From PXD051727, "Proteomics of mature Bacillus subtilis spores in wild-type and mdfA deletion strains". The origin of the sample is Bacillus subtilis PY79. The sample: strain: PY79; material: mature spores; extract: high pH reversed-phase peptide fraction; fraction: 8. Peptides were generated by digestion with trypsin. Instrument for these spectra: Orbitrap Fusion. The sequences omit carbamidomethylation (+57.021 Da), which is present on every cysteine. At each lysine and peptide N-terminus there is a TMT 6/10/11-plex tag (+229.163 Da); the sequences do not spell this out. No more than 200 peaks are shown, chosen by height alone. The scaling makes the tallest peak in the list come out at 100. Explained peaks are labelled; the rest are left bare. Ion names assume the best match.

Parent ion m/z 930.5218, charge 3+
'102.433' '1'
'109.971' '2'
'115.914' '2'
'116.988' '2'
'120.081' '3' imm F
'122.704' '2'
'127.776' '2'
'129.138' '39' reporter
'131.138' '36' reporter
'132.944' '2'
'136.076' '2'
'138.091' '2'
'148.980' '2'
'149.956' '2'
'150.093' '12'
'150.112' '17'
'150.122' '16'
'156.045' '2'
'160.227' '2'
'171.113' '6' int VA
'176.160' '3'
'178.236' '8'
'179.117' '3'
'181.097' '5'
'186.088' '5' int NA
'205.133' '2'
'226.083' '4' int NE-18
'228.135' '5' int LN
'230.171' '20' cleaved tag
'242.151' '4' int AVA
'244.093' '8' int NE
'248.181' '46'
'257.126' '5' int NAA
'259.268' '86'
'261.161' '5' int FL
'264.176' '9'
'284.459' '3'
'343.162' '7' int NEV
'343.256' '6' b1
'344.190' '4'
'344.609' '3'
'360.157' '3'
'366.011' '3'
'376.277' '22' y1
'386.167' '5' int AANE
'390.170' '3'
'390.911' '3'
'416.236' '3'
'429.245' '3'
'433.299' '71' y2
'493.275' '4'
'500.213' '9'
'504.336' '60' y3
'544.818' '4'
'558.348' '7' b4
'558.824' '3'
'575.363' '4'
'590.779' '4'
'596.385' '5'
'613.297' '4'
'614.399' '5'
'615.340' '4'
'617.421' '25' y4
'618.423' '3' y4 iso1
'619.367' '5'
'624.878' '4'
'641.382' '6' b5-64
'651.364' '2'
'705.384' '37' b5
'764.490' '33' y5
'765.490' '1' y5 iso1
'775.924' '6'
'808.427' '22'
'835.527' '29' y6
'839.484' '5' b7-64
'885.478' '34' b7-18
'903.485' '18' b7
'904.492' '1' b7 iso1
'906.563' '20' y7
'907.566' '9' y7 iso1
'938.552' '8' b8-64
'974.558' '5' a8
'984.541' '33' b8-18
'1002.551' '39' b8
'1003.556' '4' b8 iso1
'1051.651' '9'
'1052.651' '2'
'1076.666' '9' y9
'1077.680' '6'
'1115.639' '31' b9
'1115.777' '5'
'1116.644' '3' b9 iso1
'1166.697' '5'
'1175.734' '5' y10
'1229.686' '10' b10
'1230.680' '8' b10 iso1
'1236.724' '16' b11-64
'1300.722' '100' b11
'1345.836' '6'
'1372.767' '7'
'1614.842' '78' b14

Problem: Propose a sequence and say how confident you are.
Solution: IGGTM[Oxidation]PTVLNAANEVAVAAFLAGK
Confidence: high

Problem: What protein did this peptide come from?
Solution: 1-deoxy-D-xylulose 5-phosphate reductoisomerase (dxr, O31753), residues 316 to 339.